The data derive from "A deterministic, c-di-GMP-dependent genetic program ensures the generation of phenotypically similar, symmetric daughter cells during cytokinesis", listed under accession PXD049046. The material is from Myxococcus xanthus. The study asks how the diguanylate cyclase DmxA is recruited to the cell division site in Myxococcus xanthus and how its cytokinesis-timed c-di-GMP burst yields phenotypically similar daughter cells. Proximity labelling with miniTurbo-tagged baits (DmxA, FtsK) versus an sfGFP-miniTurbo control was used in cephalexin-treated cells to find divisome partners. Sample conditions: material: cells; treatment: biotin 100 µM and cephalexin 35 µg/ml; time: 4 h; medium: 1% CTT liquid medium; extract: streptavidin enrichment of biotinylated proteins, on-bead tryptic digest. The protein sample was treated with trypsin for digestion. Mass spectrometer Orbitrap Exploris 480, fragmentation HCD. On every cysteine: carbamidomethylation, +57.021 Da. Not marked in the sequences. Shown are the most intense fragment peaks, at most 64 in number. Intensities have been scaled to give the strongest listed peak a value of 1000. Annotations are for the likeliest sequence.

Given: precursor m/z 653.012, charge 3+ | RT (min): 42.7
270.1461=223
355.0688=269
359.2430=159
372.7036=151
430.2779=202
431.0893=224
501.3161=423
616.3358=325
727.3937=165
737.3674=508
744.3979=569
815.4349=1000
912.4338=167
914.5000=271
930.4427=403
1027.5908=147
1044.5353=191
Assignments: 270.1461 (b3-18); 359.2430 (y3); 372.7036 (y7(2+)); 430.2779 (y4); 501.3161 (y5); 616.3358 (y6); 744.3979 (y7); 815.4349 (y8); 912.4338 (b9-18); 914.5000 (y9); 930.4427 (b9); 1027.5908 (y10)
Candidates, best first:
- SSIDDLLGEIVAQDAALAR	0.90
Molecular formula: C83H141N23O31
Matched intensity: 75%
Neutral mass: 1956.014 Da
Order not shown by the fragments: S1-E9, L17-R19